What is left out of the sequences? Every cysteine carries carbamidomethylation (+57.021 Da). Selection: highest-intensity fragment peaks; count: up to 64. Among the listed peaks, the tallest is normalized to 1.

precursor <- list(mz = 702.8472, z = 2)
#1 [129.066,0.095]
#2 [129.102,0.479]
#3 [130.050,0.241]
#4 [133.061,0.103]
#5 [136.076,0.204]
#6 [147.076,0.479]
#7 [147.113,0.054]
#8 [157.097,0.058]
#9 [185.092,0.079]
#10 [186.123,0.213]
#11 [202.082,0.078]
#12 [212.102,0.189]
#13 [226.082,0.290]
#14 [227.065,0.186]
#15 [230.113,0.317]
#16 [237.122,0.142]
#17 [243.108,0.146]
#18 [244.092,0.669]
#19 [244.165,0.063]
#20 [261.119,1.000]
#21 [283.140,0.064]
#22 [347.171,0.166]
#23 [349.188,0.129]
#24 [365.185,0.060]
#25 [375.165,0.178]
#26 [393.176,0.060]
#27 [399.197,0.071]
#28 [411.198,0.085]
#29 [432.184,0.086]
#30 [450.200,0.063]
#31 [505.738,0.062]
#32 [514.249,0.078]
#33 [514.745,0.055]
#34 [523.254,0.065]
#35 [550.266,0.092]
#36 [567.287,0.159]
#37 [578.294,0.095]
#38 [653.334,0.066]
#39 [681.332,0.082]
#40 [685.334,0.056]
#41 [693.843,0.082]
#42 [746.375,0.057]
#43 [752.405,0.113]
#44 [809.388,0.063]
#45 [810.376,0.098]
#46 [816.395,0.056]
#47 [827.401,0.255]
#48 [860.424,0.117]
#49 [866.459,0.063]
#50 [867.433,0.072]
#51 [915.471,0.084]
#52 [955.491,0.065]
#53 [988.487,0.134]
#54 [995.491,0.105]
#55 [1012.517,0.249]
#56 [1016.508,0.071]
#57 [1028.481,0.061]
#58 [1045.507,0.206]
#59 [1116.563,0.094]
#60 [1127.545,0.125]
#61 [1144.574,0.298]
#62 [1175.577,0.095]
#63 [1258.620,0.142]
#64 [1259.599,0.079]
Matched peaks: 147.076 = y1 +Q; 261.119 = y2 +N; 827.401 = y8; 955.491 = y9 +K; 1012.517 = y10 +G; 1175.577 = y11 +Y; 129.066 = b2 +GA; 230.113 = b3 +T; 393.176 = b4 +Y; 450.200 = b5 +G; 578.294 = b6 +K; 746.375 = b8 +PA; 860.424 = b9 +N; 988.487 = b10 +Q; 1045.507 = b11 +G; 523.254 = b11 2+; 1144.574 = b12 +V; 1258.620 = b13 +N; 130.050 = y1-NH3; 243.108 = y2-H2O; 244.092 = y2-NH3; 399.197 = y4-H2O; 810.376 = y8-NH3; 995.491 = y10-NH3; 1259.599 = y12-NH3; 212.102 = b3-H2O; 375.165 = b4-H2O; 432.184 = b5-H2O; 365.185 = b8-NH3 2+; 1028.481 = b11-NH3; 514.249 = b11-H2O 2+; 514.745 = b11-NH3 2+; 1127.545 = b12-NH3; 693.843 = p-H2O 2+; 129.102 = int. GV-CO; 157.097 = int. GV; 186.123 = int. GK; 283.140 = int. PAN; 349.188 = int. YGK; 411.198 = int. PANQ; 567.287 = int. PANQGV; 136.076 = immonium Y
Matches:
1. GATYGKPANQGVNQ (99%)
Modifications: none | Formula: C59H93N19O21 | Precursor error: +0.4 ppm | Cleavages seen: 11 of 13 | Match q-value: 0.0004 | Protein match: Ribosomal protein L15 (Rpl15, A0A2B4RCT8) | Residues: 78-91 | Taxon: Stylophora pistillata | Neutral mass: 1403.680 Da

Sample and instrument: Digestion protease: trypsin. Fragmented by HCD.